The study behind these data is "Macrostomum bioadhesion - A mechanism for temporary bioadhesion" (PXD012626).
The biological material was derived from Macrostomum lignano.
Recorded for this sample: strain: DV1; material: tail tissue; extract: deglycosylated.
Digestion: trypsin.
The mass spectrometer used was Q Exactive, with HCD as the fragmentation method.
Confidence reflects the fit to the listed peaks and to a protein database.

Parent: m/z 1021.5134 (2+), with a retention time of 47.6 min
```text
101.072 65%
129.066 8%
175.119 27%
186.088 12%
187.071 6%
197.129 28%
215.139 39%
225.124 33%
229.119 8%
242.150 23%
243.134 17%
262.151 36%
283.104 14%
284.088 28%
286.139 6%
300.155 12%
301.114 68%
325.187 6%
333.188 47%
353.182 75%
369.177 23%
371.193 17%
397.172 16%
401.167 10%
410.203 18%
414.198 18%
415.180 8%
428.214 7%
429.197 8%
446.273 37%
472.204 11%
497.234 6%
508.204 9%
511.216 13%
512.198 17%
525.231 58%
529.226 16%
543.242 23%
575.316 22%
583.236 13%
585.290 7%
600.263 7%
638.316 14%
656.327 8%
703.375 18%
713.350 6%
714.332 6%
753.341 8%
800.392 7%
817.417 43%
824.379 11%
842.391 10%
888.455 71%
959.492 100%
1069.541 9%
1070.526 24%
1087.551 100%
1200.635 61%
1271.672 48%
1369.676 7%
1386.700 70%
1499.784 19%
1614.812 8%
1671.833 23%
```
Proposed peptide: ELQGDIDALQAANQELASR
Certainty: confident, 99%
Not ruled out: none
Bonds covered: 17 of 18
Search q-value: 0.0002
Observed mass: 2041.012 Da
Order not shown by the fragments: E1-L2
Explained peaks: {"101.072": "Q immonium", "175.119": "y(1)", "186.088": "int(QG)", "187.071": "int(DA)", "215.139": "a(2)", "225.124": "b(2)-H2O", "229.119": "int(DI)", "242.150": "int(LQ)", "243.134": "b(2)", "262.151": "y(2)", "286.139": "int(GDI)", "300.155": "int(IDA)", "301.114": "int(QGD)", "333.188": "y(3)", "353.182": "b(3)-H2O", "371.193": "b(3)", "401.167": "int(GDID)", "410.203": "b(4)-H2O", "414.198": "int(LQGD)", "415.180": "int(DIDA)", "428.214": "b(4)", "446.273": "y(4)", "525.231": "b(5)-H2O", "543.242": "b(5)", "575.316": "y(5)", "638.316": "b(6)-H2O", "656.327": "b(6)", "703.375": "y(6)", "753.341": "b(7)-H2O", "800.392": "y(7)-NH3", "817.417": "y(7)", "824.379": "b(8)-H2O", "842.391": "b(8)", "888.455": "y(8)", "959.492": "y(9)", "1069.541": "y(10)-H2O", "1070.526": "y(10)-NH3", "1087.551": "y(10)", "1200.635": "y(11)", "1271.672": "y(12)", "1369.676": "y(13)-NH3", "1386.700": "y(13)", "1499.784": "y(14)", "1614.812": "y(15)", "1671.833": "y(16)"}